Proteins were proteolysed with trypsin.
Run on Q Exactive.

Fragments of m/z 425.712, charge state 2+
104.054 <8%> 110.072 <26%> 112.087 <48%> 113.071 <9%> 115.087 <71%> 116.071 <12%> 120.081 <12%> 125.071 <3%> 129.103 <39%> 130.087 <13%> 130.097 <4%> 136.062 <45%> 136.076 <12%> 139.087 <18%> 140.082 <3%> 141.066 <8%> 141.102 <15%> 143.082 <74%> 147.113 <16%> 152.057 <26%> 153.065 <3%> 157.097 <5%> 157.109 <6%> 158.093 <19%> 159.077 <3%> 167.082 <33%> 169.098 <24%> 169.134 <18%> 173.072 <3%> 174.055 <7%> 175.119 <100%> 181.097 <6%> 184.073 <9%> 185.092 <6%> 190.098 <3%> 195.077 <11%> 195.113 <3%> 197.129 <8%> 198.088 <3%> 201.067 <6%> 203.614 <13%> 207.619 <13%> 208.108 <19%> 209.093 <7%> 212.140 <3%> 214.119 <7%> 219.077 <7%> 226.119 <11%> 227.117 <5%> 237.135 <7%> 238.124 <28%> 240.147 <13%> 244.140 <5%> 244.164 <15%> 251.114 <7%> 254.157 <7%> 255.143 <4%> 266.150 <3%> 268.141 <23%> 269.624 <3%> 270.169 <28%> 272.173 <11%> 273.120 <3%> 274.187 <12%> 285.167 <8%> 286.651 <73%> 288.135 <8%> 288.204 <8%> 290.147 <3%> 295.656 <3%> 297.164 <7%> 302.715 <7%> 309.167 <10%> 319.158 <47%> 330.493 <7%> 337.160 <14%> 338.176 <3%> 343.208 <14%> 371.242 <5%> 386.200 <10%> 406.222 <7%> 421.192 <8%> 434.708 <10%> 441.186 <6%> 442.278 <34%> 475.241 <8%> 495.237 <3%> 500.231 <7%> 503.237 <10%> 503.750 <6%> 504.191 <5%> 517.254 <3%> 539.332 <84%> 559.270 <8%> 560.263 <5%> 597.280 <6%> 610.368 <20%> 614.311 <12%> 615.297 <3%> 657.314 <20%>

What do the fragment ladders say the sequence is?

The precursor at m/z 425.712 with charge 2+ has a neutral mass of 849.409 Da.

y series, C-terminal residue first, counted from water plus a proton (19.018):
y1 175.119: +156.101 = R
y2 274.187: +99.068 = V
y3 441.186: +166.999 = S(+79.97)
Mass difference, last y ion to MH+: 409.23 = an unread stretch

b fragments, read from the N-terminus, starting with one proton (1.007):
b2 143.082: +142.075 = possibly A + A
b3 214.119: +71.037 = A

The complement of y 441.186 lies 196.12 from b 214.119: possibly P + V (order not shown)

Partial sequence: <gap 142.075>A<gap 196.12>S(+79.97)VR.

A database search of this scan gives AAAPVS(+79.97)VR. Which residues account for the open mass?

142.075: AA, 142.074 by calculation
196.12: PV, 196.121 by calculation
The peptide's calculated mass is 849.411 Da.

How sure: 99%
Assigned peaks: 112.087: imm(R-NH3), 115.087: a(2), 125.071: b(2)-H2O, 143.082: b(2), 157.109: y(1)-H2O, 158.093: y(1)-NH3, 175.119: y(1), 214.119: b(3), 270.169: y(5)-H3PO4++, 274.187: y(2), 319.158: y(5)++, 343.208: y(3)-H3PO4, 441.186: y(3), 442.278: y(4)-H3PO4, 539.332: y(5)-H3PO4, 610.368: y(6)-H3PO4